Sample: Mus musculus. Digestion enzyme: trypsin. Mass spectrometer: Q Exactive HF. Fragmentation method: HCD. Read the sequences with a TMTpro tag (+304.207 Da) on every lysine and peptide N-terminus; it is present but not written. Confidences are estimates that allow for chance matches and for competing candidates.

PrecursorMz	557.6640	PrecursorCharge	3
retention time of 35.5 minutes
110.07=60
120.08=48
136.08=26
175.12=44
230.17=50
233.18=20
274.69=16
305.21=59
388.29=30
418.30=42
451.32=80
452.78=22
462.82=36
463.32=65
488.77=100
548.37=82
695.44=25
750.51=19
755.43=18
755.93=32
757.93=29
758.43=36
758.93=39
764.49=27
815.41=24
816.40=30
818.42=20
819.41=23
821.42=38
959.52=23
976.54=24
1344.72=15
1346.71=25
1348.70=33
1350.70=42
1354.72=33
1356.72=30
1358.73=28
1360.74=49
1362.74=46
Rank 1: ITGREDFPK, probability 75%; alternatively LSERDAFPK, probability 20%
Neutral mass: 1669.970 Da
Marked peaks under the best match: b6++ (488.77) | y2 (548.37) | y1 (451.32) | intact tag (305.21) | immonium F (120.08) | b1 (418.30) | y3 (695.44) | b6 (976.54) | b6-NH3 (959.52) | y2++ (274.69)